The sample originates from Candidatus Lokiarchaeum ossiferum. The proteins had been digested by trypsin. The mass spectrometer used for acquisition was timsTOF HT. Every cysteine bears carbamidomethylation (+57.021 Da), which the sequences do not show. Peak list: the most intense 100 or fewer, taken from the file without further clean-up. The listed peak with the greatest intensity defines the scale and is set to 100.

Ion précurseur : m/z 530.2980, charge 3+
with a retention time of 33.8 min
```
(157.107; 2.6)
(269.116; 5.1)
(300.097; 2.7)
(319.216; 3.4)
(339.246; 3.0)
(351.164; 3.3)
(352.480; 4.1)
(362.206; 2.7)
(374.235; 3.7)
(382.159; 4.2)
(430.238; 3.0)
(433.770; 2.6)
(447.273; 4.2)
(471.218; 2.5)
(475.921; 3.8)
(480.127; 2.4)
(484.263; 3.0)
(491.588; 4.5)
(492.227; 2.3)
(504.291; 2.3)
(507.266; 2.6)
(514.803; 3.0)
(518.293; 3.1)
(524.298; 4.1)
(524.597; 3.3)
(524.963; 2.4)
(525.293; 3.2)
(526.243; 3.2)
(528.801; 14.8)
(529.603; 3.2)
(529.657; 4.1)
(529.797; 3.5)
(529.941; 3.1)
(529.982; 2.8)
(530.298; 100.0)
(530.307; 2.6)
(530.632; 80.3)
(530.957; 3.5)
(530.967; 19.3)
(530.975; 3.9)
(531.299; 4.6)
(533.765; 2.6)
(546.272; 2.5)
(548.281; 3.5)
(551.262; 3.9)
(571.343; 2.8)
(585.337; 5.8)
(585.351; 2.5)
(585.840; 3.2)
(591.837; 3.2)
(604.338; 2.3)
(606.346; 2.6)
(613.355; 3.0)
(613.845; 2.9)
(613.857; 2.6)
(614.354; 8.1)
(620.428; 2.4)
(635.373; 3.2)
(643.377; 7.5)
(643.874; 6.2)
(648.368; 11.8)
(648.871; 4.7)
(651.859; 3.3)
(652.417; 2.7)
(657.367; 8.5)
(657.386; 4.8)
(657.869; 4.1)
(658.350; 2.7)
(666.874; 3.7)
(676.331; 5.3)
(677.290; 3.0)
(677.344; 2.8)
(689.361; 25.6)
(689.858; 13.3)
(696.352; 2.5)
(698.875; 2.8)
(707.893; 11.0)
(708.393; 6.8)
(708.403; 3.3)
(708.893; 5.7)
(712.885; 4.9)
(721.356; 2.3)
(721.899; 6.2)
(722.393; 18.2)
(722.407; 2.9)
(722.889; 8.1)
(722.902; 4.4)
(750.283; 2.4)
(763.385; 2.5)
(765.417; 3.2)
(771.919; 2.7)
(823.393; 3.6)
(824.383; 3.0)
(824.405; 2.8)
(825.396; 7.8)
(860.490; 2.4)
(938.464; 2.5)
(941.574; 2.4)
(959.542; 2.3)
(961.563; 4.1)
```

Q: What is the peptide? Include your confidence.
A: RRLPLQEYIGSEK
Estimated confidence: firm, 99%

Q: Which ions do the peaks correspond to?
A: 696.352: y6, 825.396: y7, 533.765: y9^2+, 157.107: b2^2+, 447.273: b7^2+, 585.337: b9^2+, 613.845: b10^2+, 657.367: b11^2+, 721.899: b12^2+, 707.893: y12-18^2+, 374.235: b6-17^2+, 648.368: b11-18^2+, 712.885: b12-18^2+, 524.298: prec-18^3+, 530.298: prec^3+, 530.632: prec^3+ isotope, 530.967: prec^3+ 2nd isotope, 531.299: prec^3+ 3rd isotope, 585.840: b9^2+ isotope, 648.871: b11-18^2+ isotope, 657.869: b11^2+ isotope, 708.393: y12-18^2+ isotope, 708.893: y12-18^2+ 2nd isotope, 722.407: b12^2+ isotope, 722.902: b12^2+ 2nd isotope

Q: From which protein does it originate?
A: Proteasome subunit alpha (NEF87_002554, A0ABY6HRY4), residues 48 to 60.

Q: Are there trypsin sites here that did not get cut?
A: missed=2; after R1 and R2.

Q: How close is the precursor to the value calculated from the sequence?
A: By calculation the m/z is 530.2984, which means an error of -0.7 ppm.